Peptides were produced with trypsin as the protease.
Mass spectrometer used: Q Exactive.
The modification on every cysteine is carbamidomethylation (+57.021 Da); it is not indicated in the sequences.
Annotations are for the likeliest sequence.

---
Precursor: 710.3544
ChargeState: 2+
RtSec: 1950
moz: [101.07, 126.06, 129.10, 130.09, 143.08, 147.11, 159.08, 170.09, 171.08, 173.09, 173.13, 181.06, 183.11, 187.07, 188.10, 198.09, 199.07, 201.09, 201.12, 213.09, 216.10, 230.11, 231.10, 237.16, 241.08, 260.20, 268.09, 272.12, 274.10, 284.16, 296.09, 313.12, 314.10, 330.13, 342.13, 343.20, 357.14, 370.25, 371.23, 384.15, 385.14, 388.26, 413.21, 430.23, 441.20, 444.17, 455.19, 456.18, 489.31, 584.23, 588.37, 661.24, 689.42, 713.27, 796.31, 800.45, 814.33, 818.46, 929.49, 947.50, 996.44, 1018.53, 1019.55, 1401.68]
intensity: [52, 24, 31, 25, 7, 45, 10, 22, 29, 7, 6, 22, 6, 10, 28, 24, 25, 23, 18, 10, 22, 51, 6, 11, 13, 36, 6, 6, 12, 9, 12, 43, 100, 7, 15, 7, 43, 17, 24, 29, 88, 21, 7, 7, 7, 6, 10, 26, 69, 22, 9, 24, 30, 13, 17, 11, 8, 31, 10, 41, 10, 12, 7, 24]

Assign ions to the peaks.
147.11 y1, 260.20 y2, 388.26 y3, 489.31 y4, 588.37 y5, 689.42 y6, 818.46 y7, 947.50 y8, 1018.53 y9, 216.10 b2, 129.10 y1-H2O, 130.09 y1-NH3, 370.25 y3-H2O, 371.23 y3-NH3, 800.45 y7-H2O, 929.49 y8-H2O, 198.09 b2-H2O, 199.07 b2-NH3, 313.12 b3-H2O, 314.10 b3-NH3, 384.15 b4-H2O, 385.14 b4-NH3, 455.19 b5-H2O, 456.18 b5-NH3, 584.23 b6-H2O, 713.27 b7-H2O, 814.33 b8-H2O, 101.07 a1, 188.10 a2, 143.08 int AA, 159.08 int DA-CO, 173.09 int AE-CO, 173.13 int TV-CO, 183.11 int TV-H2O, 187.07 int DA, 201.09 int AE, 201.12 int TV, 213.09 int ET-H2O, 230.11 int TQ, 231.10 int ET, 272.12 int AAE, 274.10 int SDA, 330.13 int AEE, 343.20 int TQI, 430.23 int TVTQ

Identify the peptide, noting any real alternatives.
QSDAAEETVTQIK, 0.99

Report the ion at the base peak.
The peak at m/z 314.10 belongs to b3-NH3, i.e. the first 3 residues (QSD), charge 1+ after loss of ammonia.

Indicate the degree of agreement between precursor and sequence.
The theoretical value, m/z 710.3517, yields a relative error of +3.8 ppm.

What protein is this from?
Methyl-accepting transducer domain-containing protein (HMPREF9195_01904, A0AA87TEG9, Treponema medium), residues 493 to 505.

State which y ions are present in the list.
y1, y2, y3, y4, y5, y6, y7, y8 and y9.